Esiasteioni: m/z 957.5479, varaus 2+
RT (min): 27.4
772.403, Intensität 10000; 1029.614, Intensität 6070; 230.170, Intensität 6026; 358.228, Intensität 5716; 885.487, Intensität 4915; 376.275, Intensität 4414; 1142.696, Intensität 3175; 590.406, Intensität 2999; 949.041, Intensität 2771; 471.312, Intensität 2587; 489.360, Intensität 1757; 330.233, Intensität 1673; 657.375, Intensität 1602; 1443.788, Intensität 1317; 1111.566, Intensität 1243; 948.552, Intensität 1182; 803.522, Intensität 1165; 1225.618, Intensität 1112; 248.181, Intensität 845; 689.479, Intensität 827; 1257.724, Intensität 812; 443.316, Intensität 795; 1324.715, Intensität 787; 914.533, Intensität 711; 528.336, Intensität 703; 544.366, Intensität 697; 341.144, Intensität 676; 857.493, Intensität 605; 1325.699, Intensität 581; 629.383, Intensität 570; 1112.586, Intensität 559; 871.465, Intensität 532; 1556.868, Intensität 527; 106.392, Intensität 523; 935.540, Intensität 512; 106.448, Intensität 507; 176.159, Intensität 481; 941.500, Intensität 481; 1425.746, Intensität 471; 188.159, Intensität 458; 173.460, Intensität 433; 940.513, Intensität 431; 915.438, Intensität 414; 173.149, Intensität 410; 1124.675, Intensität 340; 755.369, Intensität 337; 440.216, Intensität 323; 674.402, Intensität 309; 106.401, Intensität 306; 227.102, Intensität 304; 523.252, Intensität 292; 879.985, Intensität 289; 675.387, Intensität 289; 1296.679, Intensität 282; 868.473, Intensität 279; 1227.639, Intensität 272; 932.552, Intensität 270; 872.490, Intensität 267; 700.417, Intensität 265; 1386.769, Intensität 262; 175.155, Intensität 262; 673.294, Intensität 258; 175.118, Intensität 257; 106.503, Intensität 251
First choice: [TMT6plex]-QIGEDLPENVTLK[TMT6plex], very strong, 99%
Mods: a TMT 6/10/11-plex tag on the N-terminus and a TMT 6/10/11-plex tag on K13
Theoretical neutral mass: 1913.0875 Da
Precursor error: -3.3 ppm
Bonds covered: 12 of 12
Species: Arabidopsis thaliana
Explained peaks: internal PE (227.102), intact tag (230.170), a1 (330.233), internal PEN (341.144), b1 (358.228), y1 (376.275), internal PENV (440.216), a2 (443.316), b2 (471.312), y2 (489.360), b3 (528.336), y3 (590.406), a4 (629.383), b4 (657.375), y4 (689.479), b5-NH3 (755.369), b5 (772.403), y5 (803.522), a6 (857.493), b6 (885.487), y6 (932.552), prec-H2O^2 (948.552), prec-NH3^2 (949.041), y7 (1029.614), y8-H2O (1124.675), y8 (1142.696), b9 (1225.618), y9 (1257.724), y10 (1386.769), b11 (1425.746), y11 (1443.788), y12 (1556.868)

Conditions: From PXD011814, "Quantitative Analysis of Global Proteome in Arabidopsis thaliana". Sample organism: Arabidopsis thaliana. Sample details: material: seedling. Protein cleavage by trypsin. Setup: Q Exactive, HCD.